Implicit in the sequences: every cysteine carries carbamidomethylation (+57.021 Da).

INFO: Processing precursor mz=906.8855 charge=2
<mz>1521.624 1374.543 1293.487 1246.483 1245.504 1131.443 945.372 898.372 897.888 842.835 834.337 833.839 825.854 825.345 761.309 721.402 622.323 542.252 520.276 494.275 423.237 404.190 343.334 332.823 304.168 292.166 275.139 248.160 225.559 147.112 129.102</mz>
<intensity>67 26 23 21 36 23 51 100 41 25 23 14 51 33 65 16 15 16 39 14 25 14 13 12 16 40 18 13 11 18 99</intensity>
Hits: {"YKFENWGACDGGTGTK + a sodium ion in place of a proton (+21.982 Da) (site open)": "fairly high, 90%"}
Measured neutral mass: 1811.756 Da
Fragment annotation: 129.102 -> y1-H2O | 147.112 -> y1 | 248.160 -> y2 | 275.139 -> b2-NH3 | 292.166 -> b2 | 520.276 -> y6 | 761.309 -> y14^2 | 825.345 -> y15^2 | 825.854 -> y15^2 13C | 833.839 -> b15^2 | 834.337 -> b15^2 13C | 897.888 -> parent-H2O^2 | 898.372 -> parent-NH3^2 | 945.372 -> y10 | 1131.443 -> y11 | 1245.504 -> y12 | 1293.487 -> b10 | 1374.543 -> y13 | 1521.624 -> y14

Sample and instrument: Origin (species): Homo sapiens. Digestion enzyme: trypsin. Run on Q Exactive Plus, fragmented with HCD.